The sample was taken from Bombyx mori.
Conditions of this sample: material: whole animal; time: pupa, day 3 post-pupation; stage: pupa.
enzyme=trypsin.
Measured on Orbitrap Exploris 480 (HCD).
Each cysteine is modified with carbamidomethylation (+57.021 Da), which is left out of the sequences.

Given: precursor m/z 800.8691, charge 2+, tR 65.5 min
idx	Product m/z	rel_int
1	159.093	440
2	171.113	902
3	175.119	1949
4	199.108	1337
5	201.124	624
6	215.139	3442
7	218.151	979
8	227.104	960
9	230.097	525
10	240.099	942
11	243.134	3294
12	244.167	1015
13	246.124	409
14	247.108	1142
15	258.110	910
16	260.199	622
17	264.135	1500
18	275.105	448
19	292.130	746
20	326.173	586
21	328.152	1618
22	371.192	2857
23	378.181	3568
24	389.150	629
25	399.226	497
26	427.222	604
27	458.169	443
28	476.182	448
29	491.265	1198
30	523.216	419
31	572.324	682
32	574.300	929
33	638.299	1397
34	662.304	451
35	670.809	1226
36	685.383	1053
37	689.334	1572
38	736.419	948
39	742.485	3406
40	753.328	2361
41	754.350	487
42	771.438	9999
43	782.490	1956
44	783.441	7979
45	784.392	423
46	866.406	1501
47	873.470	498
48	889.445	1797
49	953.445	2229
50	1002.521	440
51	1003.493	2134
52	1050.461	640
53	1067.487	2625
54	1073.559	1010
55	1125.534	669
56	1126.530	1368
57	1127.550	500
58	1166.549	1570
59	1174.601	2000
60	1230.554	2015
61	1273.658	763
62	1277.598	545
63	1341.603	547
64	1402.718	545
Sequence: LEQYNSLDM[Oxidation]ICAK (99%)
Modified residues: oxidation on M9
Formula: C67H109N17O24S2
Monoisotopic mass: 1599.7273 Da
Precursor error: -2.3 ppm
Bonds covered: 10 of 12
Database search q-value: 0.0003
Protein match: Scolexin (100101171, Q1HPY5)
Observed mass: 1599.724 Da
Ion assignments: 378.18 is y3, 215.14 is a2, 243.13 is b2, 371.19 is b3, 1067.49 is y9, 753.33 is y6, 953.45 is y8, 1003.49 is y9-CH4SO, 1230.55 is y10, 889.45 is y8-CH4SO, 689.33 is y6-CH4SO, 1166.55 is y10-CH4SO, 866.41 is y7, 638.30 is y5, 670.81 is y11-H2O^2+, 491.27 is y4, 218.15 is y2, 574.30 is y5-CH4SO, 1050.46 is y9-NH3, 201.12 is y2-NH3